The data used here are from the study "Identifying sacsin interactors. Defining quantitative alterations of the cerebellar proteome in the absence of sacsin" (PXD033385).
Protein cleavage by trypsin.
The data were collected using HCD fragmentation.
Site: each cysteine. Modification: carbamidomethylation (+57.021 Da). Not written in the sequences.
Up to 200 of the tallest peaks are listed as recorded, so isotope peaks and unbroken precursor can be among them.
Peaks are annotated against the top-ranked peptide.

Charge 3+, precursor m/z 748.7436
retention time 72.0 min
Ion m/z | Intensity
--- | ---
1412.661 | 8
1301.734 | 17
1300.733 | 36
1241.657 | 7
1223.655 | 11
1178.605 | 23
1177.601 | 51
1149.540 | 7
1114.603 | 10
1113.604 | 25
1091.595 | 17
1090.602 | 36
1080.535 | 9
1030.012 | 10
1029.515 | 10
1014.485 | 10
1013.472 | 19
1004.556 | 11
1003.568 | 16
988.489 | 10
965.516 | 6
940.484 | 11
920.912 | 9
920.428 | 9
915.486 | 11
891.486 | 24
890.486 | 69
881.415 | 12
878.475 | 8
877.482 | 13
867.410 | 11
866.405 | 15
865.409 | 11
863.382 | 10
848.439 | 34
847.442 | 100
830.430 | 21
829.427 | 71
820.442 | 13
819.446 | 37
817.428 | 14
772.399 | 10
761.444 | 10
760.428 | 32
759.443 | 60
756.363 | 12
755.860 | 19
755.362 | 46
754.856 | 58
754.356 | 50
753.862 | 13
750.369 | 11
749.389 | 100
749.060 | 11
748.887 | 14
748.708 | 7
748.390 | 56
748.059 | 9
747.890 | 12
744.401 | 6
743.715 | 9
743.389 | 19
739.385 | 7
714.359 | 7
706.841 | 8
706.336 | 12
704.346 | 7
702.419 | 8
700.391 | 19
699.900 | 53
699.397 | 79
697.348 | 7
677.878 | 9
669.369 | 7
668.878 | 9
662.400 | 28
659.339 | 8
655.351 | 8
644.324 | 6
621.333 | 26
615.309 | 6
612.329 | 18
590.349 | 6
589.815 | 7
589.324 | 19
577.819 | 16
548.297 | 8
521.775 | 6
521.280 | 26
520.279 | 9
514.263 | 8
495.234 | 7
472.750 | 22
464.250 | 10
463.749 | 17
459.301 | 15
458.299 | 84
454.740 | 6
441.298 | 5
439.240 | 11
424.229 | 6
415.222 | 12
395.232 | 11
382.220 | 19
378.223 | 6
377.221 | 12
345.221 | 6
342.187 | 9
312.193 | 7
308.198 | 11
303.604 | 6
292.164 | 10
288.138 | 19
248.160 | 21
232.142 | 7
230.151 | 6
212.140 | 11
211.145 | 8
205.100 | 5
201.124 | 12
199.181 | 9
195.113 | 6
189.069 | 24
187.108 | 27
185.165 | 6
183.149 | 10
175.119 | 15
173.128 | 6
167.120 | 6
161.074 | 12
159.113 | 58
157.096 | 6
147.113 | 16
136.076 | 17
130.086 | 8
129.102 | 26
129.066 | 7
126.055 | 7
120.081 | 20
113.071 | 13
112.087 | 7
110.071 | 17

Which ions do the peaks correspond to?
b9 (847.442); y4 (458.299); y13^2+ (699.397); b9-18 (829.427); y8 (890.486); y7 (759.443); y13^2+ M+1 (699.900); b17-18^2+ (819.446); y10 (1090.602); y12 (1300.733); b9 M+1 (848.439); y1-18 (129.102); b11^2+ (521.280); b13^2+ (621.333); internal-MG (189.069); y8 M+1 (891.486); b10^2+ (472.750); b9-18 M+1 (830.430); y2 (248.160); b15^2+ (743.389); b4 (382.220); b13-18^2+ (612.329); y12 M+1 (1301.734); b10-18^2+ (463.749); y1 (147.113); b12^2+ (577.819); y9 (1003.568); y4 M+1 (459.301); internal-MG-28 (161.074); b9-18^2+ (415.222); internal-LS (201.124); b13-18 (1223.655); internal-SPPL (395.232); internal-PPL (308.198); internal-PL-28 (183.149); internal-PPP (292.164); b10-18^2+ M+1 (464.250); b14^2+ (677.878); b14-18^2+ (668.878); internal-LMP (342.187); y6 (702.419); y1-17 (130.086); internal-PL (211.145); b2 (129.066); b14-17^2+ (669.369); imm(R-17) (112.087); b13 (1241.657); internal-PLT (312.193); b9^2+ (424.229); y2-18 (230.151); internal-PP (195.113); internal-LS-28 (173.128)

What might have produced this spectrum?
GAPRPPPSSPPLSIMGLMPLTK
Probability correct: 0.99

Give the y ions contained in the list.
y1, y2, y4, y6, y7, y8, y9, y10, y12 and y13.